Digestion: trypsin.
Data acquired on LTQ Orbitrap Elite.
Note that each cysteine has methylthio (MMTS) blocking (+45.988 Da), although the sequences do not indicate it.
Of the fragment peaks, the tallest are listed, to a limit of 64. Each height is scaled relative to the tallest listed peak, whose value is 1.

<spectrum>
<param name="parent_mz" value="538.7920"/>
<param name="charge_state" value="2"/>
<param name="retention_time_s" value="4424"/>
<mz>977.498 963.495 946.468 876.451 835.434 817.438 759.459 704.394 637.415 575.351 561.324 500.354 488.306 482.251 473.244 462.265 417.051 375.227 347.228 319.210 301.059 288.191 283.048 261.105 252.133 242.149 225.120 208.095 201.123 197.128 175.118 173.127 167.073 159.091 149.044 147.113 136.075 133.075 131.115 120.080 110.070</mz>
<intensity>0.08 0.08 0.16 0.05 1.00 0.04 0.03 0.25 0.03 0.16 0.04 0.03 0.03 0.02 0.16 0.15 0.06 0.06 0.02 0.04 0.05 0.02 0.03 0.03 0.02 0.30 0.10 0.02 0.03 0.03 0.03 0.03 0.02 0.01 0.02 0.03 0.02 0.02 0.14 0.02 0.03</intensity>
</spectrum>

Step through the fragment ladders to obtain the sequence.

With a charge of 2+, the precursor at m/z 538.7920 amounts to 1075.569 Da as a neutral molecule.

y ladder, read from the C-terminal end, beginning with water plus a proton (19.018):
y1 175.118: +156.100 = R
y(n) 462.265: +287.147 = a gap consistent with M + R
y(n) 575.351: +113.086 = L/I
y(n) 704.394: +129.043 = E
y(n) 835.434: +131.040 = M
y(n) 963.495: +128.061 = Q
Intact peptide (MH+) less the final y ion: 113.08 = L/I

These steps get as far as LQMEL<287.147>R, leaving the gaps open. Each L may be isoleucine.

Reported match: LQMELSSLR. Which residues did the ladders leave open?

The gap of 287.147 is SSL, calculated 287.148.
Whole peptide: calculated 1075.570 Da, measured 1075.569.

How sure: confident, 99%
Peak labels: 835.434 = y7+; 242.149 = b2+; 704.394 = y6+; 575.351 = y5+; 473.244 = y8-H2O++; 946.468 = y8-NH3+; 462.265 = y4+; 225.120 = b2-NH3+; 963.495 = y8+; 175.118 = y1+; 173.127 = int. LS-CO; 201.123 = int. LS; 482.251 = y8++